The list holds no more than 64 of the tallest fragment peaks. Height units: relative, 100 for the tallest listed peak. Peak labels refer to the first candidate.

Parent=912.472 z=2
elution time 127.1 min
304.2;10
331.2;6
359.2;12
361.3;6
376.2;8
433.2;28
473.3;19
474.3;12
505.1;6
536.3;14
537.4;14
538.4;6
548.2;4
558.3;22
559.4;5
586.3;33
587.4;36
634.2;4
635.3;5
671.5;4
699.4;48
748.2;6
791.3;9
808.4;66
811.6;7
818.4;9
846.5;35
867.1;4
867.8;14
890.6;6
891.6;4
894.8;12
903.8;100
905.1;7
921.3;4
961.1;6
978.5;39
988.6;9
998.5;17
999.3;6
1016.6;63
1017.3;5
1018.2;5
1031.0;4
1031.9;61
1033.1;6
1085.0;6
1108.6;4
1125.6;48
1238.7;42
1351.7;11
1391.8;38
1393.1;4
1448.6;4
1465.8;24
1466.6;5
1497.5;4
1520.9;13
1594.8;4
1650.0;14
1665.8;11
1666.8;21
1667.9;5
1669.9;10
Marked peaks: [(304.2, "y2"), (433.2, "y3"), (548.2, "y4"), (808.4, "y6"), (978.5, "y8"), (1125.6, "y9"), (1238.7, "y10"), (1351.7, "y11"), (1465.8, "y12"), (359.2, "b1"), (473.3, "b2"), (586.3, "b3"), (699.4, "b4"), (846.5, "b5"), (1016.6, "b7"), (1391.8, "b10"), (1520.9, "b11"), (1650.0, "b12"), (791.3, "y6-NH3"), (1108.6, "y9-NH3"), (1448.6, "y12-NH3"), (998.5, "b7-H2O"), (331.2, "a1"), (558.3, "a3"), (671.5, "a4"), (818.4, "a5"), (988.6, "a7"), (903.8, "prec-H2O++"), (1466.6, "y12 iso1")]
Proposed peptide: [TMT6plex]-ENILFGLPYDEER
Est. probability: 99%
Share of listed intensity explained: 69%; Cleavages seen: 10 of 12; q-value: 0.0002; From protein: Multidrug resistance-associated protein (PAPYR_4685, A0ABQ8ULP3); Protein positions: 765-777; Taxon: Paratrimastix pyriformis

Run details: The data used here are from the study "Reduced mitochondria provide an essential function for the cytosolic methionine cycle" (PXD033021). Biological source: Paratrimastix pyriformis. Sample conditions: material: cells; tmt channels: differential centrifugation subcellular fractions (LOPIT). Peptides were produced with trypsin as the protease. Instrument: Orbitrap Fusion (fragmentation by CID). Fragment tolerance: 0.5 m/z.